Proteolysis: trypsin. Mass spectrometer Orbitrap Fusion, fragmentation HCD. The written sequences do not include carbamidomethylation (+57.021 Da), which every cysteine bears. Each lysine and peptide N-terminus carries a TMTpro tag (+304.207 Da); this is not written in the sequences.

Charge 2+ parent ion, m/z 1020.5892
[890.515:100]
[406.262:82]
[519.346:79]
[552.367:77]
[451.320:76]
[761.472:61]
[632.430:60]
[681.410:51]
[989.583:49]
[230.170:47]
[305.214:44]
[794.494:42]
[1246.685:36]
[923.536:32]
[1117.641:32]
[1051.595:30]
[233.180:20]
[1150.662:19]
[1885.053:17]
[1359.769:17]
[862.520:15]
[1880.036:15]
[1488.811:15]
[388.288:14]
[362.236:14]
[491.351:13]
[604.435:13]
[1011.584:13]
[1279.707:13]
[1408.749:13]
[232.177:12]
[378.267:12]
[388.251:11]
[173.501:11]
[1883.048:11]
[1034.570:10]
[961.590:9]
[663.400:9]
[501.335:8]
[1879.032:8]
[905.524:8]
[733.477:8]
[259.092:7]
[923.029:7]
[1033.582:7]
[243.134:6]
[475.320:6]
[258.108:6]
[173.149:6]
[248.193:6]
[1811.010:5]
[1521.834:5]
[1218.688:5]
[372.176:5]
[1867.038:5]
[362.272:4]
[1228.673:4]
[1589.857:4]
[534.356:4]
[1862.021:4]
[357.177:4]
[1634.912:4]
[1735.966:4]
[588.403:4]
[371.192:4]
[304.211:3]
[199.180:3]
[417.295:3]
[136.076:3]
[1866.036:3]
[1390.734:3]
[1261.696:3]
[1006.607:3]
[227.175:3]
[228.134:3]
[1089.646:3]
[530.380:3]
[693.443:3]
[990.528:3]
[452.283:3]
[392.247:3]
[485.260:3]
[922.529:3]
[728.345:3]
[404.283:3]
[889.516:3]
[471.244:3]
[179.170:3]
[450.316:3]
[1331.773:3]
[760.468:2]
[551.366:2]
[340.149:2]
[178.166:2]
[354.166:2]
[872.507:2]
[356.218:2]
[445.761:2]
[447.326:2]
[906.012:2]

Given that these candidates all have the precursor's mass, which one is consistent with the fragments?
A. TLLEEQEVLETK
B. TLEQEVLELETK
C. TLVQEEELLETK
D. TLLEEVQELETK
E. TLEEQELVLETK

Choice D, TLLEEVQELETK. b and y ions matched to peaks: 18 for A, 14 for B, 12 for C, 22 for D and 12 for E.

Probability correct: 0.99
Peak annotations: 199.18 [int(LL-28)]; 227.18 [int(LL)]; 228.13 [int(VQ)]; 243.13 [int(LE)]; 258.11 [int(QE)]; 259.09 [int(EE)]; 305.21 [whole tag]; 354.17 [int(LEE-18)]; 356.22 [int(LLE)]; 357.18 [int(EVQ)]; 371.19 [int(QEL)]; 372.18 [int(LEE)]; 378.27 [a(1)]; 406.26 [b(1)]; 451.32 [y(1)]; 471.24 [int(LEEV)]; 485.26 [int(LLEE)]; 491.35 [a(2)]; 501.34 [b(2)-18]; 519.35 [b(2)]; 534.36 [y(2)-18]; 552.37 [y(2)]; 604.44 [a(3)]; 632.43 [b(3)]; 663.40 [y(3)-18]; 681.41 [y(3)]; 733.48 [a(4)]; 761.47 [b(4)]; 794.49 [y(4)]; 862.52 [a(5)]; 872.51 [b(5)-18]; 890.52 [b(5)]; 905.52 [y(5)-18]; 923.54 [y(5)]; 961.59 [a(6)]; 989.58 [b(6)]; 1011.58 [parent-18^2+]; 1033.58 [y(6)-18]; 1034.57 [y(6)-17]; 1051.60 [y(6)]; 1089.65 [a(7)]; 1117.64 [b(7)]; 1150.66 [y(7)]; 1218.69 [a(8)]; 1228.67 [b(8)-18]; 1246.69 [b(8)]; 1261.70 [y(8)-18]; 1279.71 [y(8)]; 1331.77 [a(9)]; 1359.77 [b(9)]; 1390.73 [y(9)-18]; 1408.75 [y(9)]; 1488.81 [b(10)]; 1521.83 [y(10)]; 1589.86 [b(11)]; 1634.91 [y(11)]